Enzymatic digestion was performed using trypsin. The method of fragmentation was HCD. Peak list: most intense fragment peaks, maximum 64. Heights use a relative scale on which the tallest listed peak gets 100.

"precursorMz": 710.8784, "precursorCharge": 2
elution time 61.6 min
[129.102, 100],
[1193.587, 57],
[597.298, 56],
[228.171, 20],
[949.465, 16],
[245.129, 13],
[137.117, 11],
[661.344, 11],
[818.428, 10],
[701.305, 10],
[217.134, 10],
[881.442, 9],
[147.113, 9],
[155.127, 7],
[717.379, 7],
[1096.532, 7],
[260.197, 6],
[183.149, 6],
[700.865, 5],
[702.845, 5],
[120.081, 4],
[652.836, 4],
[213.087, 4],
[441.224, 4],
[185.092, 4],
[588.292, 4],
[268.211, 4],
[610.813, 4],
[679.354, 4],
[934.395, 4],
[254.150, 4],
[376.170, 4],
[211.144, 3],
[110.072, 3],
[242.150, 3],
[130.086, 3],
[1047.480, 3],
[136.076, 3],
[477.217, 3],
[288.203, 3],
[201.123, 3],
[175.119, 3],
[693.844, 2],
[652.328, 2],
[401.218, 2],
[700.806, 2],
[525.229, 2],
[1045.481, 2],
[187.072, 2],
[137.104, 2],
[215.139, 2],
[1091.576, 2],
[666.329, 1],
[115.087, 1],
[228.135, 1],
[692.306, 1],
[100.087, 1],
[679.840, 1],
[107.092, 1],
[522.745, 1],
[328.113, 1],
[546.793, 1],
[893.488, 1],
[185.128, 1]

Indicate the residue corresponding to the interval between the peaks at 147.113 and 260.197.
The spacing of 113.084 matches leucine or isoleucine (L/I), whose residue mass is 113.084.

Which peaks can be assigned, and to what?
120.081 (Imm-F) | 129.102 (y1-H2O) | 130.086 (y1-NH3) | 147.113 (y1) | 211.144 (b2-NH3) | 217.134 (int(PF-CO)) | 228.171 (b2) | 245.129 (int(PF)) | 260.197 (y2) | 376.170 (int(PFM)) | 477.217 (int(PFMT)) | 588.292 (y11-H2O++) | 597.298 (y11++) | 652.836 (y12-NH3++) | 661.344 (y12++) | 717.379 (y7) | 818.428 (y8) | 949.465 (y9) | 1096.532 (y10) | 1193.587 (y11)

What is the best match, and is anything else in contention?
VKPFMTGAAEQ[Deamidated]IK
Reliability: 99%